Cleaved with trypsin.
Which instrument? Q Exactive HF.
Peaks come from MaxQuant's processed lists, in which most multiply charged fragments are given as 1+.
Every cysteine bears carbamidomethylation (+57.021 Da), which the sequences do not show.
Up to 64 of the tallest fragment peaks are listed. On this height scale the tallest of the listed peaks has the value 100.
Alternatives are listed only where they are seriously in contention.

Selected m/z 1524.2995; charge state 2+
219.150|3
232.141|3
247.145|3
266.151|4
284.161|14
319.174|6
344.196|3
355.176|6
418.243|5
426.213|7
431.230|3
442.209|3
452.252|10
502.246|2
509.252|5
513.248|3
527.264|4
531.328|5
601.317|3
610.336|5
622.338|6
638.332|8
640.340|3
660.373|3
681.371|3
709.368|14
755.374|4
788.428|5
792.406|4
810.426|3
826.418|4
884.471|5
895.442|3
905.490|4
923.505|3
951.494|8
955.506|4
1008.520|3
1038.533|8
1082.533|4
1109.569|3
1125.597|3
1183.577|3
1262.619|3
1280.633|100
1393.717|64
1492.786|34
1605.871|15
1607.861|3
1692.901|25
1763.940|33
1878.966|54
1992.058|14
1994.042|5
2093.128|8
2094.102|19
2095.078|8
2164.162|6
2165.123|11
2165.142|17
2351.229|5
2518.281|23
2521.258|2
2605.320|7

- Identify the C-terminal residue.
  It is arginine (R).

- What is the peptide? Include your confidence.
  FVPVSPAWATIDASLVLPTMYQEIVSGR
Conf.: near certain

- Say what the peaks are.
  232.141 = y2, 319.174 = y3, 418.243 = y4, 531.328 = y5, 660.373 = y6, 788.428 = y7, 951.494 = y8, 1082.533 = y9, 1183.577 = y10, 1280.633 = y11, 1393.717 = y12, 1492.786 = y13, 1605.871 = y14, 1692.901 = y15, 1763.940 = y16, 1878.966 = y17, 1992.058 = y18, 2518.281 = y23, 2605.320 = y24, 247.145 = b2, 344.196 = b3, 884.471 = b8, 955.506 = b9, 1262.619 = y11-H2O, 1038.533 = b10-H2O, 219.150 = a2, 266.151 = int PVS-H2O, 284.161 = int PVS, 355.176 = int PAW, 426.213 = int PAWA, 442.209 = int SPAW, 452.252 = int PVSPA, 527.264 = int PAWAT, 638.332 = int PVSPAW

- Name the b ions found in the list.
  b2, b3, b8 and b9.

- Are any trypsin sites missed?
  No missed sites.

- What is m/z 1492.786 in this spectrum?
  That's y13 at m/z 1492.786, in other words the last 13 residues (VLPTMYQEIVSGR), charge 1+.

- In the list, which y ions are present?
  y2, y3, y4, y5, y6, y7, y8, y9, y10, y11, y12, y13, y14, y15, y16, y17, y18, y23 and y24.